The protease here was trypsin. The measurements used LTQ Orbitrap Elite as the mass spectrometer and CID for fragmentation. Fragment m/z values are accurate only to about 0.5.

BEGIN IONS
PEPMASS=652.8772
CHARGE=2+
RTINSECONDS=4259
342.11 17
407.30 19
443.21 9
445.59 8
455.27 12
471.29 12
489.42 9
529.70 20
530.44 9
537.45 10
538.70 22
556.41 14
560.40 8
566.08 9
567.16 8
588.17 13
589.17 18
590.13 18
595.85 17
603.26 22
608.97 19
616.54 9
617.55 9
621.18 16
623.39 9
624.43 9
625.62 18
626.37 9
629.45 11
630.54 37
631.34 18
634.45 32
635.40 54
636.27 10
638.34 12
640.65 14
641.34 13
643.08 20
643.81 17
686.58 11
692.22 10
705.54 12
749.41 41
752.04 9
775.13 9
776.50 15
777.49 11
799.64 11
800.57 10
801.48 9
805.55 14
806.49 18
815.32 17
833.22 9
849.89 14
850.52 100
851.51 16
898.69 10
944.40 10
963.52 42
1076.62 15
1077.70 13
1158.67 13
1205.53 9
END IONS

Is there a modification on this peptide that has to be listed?
No modifications to list.

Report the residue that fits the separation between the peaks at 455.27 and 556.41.
Peak-to-peak difference 101.14; matches threonine (T), residue mass 101.05.

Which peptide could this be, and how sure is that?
{"LDIITNEVFIK": "99%"}

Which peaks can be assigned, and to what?
407.30	y3
635.40	y5
749.41	y6
850.52	y7
963.52	y8
1076.62	y9
342.11	b3
455.27	b4
556.41	b5
1158.67	b10
643.81	precursor-H2O(2+)
636.27	y5 M+1
851.51	y7 M+1

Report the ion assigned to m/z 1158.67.
m/z 1158.67 corresponds to b10, i.e. the first 10 residues (LDIITNEVFI), charge 1+.

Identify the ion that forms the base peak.
m/z: 850.52 | Ion: y7 | Description: the last 7 residues (TNEVFIK), charge 1+

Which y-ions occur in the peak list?
y3, y5, y6, y7, y8 and y9.

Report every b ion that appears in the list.
b3, b4, b5 and b10.